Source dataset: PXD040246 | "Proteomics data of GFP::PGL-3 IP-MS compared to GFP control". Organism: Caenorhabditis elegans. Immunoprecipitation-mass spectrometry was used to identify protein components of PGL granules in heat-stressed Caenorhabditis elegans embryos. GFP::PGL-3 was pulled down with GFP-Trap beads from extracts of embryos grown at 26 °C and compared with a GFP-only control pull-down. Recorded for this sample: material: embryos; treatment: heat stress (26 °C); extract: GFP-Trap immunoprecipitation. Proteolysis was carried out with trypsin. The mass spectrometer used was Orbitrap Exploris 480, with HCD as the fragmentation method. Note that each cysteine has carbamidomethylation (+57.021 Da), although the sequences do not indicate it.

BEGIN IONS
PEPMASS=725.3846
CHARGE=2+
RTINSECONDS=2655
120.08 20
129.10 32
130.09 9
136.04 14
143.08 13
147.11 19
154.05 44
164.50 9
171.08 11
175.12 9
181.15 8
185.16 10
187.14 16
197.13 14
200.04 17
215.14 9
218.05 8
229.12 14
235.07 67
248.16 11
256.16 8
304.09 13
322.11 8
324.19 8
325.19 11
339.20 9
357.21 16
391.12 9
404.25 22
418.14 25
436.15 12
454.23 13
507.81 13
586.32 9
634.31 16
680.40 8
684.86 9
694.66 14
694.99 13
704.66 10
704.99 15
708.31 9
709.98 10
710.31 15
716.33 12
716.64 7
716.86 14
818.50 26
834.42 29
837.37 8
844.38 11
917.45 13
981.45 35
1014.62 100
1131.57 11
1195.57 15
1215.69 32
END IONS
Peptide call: SM(ox)SNPVTTLVSVAK (90%)
PTMs: oxidation on M2
Calculated monoisotopic mass: 1448.7545 Da
Precursor mass error: +0.1 ppm
Bond coverage: 6 of 13
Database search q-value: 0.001
Protein's organism: Caenorhabditis elegans
Observed mass: 1448.755 Da
Residues whose order the peaks leave open: S1-M2, P5-V6, T7-V10, S11-A13
Marked peaks: 147.11 -> y1, 404.25 -> y4, 818.50 -> y8, 1014.62 -> y10, 507.81 -> y10^2, 1215.69 -> y12, 235.07 -> b2, 322.11 -> b3, 436.15 -> b4, 129.10 -> y1-H2O, 130.09 -> y1-NH3, 171.08 -> b2-CH4SO, 304.09 -> b3-H2O, 418.14 -> b4-H2O, 716.86 -> prec-NH3^2, 357.21 -> internal VSVA